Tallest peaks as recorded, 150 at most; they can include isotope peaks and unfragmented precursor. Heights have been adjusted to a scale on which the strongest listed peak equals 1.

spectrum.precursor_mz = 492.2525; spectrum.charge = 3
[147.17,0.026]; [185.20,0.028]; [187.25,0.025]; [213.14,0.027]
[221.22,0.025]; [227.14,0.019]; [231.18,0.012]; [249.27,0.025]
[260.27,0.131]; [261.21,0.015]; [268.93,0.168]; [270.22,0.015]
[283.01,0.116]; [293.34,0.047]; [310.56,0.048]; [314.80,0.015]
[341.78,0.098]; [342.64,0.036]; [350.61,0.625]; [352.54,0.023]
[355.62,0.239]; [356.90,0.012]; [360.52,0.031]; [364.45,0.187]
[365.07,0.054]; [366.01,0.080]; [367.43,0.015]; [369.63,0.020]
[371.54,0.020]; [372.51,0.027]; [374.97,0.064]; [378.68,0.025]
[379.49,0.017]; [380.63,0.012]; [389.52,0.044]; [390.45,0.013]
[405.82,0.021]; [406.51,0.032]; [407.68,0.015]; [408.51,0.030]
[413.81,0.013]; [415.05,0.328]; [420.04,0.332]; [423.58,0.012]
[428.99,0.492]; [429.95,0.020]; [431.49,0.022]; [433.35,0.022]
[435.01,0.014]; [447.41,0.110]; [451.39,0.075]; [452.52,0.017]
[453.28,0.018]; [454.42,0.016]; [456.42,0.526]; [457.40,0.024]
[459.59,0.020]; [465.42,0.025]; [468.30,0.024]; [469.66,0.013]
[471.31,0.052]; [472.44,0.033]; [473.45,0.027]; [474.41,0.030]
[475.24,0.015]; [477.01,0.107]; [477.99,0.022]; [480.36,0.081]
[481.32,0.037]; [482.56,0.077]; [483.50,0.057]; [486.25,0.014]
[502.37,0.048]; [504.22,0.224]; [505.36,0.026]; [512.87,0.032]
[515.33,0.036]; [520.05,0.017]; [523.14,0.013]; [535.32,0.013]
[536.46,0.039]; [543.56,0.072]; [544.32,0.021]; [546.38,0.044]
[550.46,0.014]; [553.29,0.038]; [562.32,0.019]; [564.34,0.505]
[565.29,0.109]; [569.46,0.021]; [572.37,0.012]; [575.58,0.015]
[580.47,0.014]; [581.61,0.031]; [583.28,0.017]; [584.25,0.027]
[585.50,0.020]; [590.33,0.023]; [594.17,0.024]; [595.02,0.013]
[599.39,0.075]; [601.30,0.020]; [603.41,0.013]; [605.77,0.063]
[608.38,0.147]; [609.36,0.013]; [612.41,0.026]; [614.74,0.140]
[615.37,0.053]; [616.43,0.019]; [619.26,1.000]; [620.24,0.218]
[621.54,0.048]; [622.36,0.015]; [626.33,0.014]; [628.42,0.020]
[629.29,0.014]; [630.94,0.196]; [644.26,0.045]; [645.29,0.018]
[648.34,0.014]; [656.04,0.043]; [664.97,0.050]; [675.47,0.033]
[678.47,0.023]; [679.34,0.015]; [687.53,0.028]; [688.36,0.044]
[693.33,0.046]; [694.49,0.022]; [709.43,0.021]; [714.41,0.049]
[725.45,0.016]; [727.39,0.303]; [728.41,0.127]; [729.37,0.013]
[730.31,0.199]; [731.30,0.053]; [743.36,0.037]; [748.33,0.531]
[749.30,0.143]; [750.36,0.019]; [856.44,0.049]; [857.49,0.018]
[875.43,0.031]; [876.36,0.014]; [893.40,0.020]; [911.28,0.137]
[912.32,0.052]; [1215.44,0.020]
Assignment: TLHVLYEDDEIK
Certainty: 99%
PTMs: none
Calculated monoisotopic mass: 1473.7351 Da
Precursor mass error: +0.4 ppm
Intensity explained: 53%
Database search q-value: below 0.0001
Species: Bemisia tabaci
Assigned peaks: {"147.17": "y1+", "260.27": "y2+", "283.01": "b5++", "355.62": "b6-H2O++ or b6-NH3++", "364.45": "b6++", "428.99": "b7++", "447.41": "y7-H2O++", "456.42": "y7++", "504.22": "y4+", "505.36": "y4+ M+1", "512.87": "y8++", "564.34": "b5+", "565.29": "b5+ M+1", "608.38": "b10++", "619.26": "y5+", "620.24": "y5+ M+1", "630.94": "y10++", "727.39": "b6+", "728.41": "b6+ M+1", "730.31": "y6-H2O+", "748.33": "y6+", "749.30": "y6+ M+1", "856.44": "b7+", "857.49": "b7+ M+1", "911.28": "y7+", "912.32": "y7+ M+1", "1215.44": "b10+"}

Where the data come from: Origin (species): Bemisia tabaci. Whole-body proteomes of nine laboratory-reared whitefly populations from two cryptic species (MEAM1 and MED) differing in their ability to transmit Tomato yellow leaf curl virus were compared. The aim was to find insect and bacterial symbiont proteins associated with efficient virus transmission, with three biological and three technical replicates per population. Cleaved with trypsin. Instrument = LTQ Orbitrap Velos. Fragment masses are of low resolution, good to about 0.5 m/z.